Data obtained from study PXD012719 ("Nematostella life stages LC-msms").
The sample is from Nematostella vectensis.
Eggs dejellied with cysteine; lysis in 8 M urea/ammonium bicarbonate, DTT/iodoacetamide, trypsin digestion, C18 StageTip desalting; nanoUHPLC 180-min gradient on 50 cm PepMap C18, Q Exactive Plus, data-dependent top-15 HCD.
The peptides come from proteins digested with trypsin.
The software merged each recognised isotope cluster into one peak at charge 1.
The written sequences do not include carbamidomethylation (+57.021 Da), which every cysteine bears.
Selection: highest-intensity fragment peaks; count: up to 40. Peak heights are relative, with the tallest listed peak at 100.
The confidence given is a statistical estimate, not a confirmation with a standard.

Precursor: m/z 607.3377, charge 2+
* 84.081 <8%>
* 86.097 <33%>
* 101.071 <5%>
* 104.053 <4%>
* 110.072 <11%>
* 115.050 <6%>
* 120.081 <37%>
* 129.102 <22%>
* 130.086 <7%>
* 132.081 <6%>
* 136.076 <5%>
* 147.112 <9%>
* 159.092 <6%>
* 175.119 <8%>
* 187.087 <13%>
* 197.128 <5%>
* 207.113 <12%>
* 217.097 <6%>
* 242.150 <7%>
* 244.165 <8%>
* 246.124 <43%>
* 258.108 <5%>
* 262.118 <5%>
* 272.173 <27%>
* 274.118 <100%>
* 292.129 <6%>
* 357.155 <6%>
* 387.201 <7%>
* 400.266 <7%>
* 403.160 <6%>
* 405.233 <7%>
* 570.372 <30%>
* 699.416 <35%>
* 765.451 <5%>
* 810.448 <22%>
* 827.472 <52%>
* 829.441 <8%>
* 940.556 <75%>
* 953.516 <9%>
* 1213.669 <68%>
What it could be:
- SWIQEGLKPR (confidence 99%)
PTMs: none
Molecular formula: C55H88N16O15
Monoisotopic mass: 1212.6615 Da
Mass error: -0.5 ppm
Intensity explained: 74%
Backbone bonds with an ion: 7 of 9
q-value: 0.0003
Species: Nematostella vectensis
Precursor neutral mass: 1212.661 Da
Ion assignments: b2 at 274.118 | y8 at 940.556 | parent at 1213.669 | y7 at 827.472 | a2 at 246.124 | y6 at 699.416 | imm. L/I at 86.097 | y5 at 570.372 | y2 at 272.173 | y7-NH3 at 810.448 | imm. K-NH3 at 84.081 | y1 at 175.119 | int(IQ) at 242.150 | y3 at 400.266 | b3 at 387.201 | y7-H2O++ at 405.233 | imm. W at 159.092 | int(QE) at 258.108 | imm. Q at 101.071